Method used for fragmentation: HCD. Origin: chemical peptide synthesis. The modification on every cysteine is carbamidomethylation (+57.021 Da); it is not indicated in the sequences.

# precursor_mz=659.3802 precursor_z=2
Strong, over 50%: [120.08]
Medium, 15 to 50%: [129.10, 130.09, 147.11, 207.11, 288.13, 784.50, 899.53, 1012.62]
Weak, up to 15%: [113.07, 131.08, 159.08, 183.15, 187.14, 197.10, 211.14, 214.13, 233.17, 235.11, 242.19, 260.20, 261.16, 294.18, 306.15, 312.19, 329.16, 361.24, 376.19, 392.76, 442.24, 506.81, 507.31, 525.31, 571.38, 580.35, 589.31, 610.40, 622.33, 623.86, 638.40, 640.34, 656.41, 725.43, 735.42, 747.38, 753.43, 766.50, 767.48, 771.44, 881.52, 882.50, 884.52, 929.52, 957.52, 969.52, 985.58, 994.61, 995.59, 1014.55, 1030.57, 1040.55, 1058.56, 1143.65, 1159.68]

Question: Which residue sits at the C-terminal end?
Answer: Lysine, K.

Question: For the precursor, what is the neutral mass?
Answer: Using (m/z − 1.00728) × 2, the mass is 1316.746 Da.

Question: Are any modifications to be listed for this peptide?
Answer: No, nothing to report.

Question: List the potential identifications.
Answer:
#1 ASFLDGRPLTLK | 0.99

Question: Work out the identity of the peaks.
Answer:
* 120.08 = immonium F
* 129.10 = y1-H2O
* 130.09 = y1-NH3
* 131.08 = a2
* 147.11 = y1
* 159.08 = b2
* 183.15 = PL-CO internal
* 207.11 = SF-CO internal
* 211.14 = PL internal
* 214.13 = GR internal
* 233.17 = FL-CO internal
* 235.11 = SF internal
* 242.19 = y2-H2O
* 260.20 = y2
* 261.16 = FL internal
* 288.13 = b3-H2O
* 294.18 = PLT-H2O internal
* 306.15 = b3
* 312.19 = PLT internal
* 329.16 = DGR internal
* 361.24 = y3
* 376.19 = FLD internal
* 392.76 = y7 2+
* 442.24 = LDGR internal
* 506.81 = y9 2+
* 571.38 = y5
* 580.35 = y10 2+
* 623.86 = y11 2+
* 747.38 = b7
* 766.50 = y7-H2O
* 767.48 = y7-NH3
* 784.50 = y7
* 881.52 = y8-H2O
* 882.50 = y8-NH3
* 899.53 = y8
* 929.52 = a9
* 957.52 = b9
* 994.61 = y9-H2O
* 995.59 = y9-NH3
* 1012.62 = y9
* 1030.57 = a10
* 1040.55 = b10-H2O
* 1058.56 = b10
* 1159.68 = y10

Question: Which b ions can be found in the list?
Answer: b2, b3, b7, b9 and b10.

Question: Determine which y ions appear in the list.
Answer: y1, y2, y3, y5, y7, y8, y9, y10 and y11.

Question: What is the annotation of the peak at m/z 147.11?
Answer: At m/z 147.11: y1, corresponding to the last residue (K), charge 1+.

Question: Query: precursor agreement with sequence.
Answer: That is an error of +0.5 ppm, since the calculated m/z is 659.3799.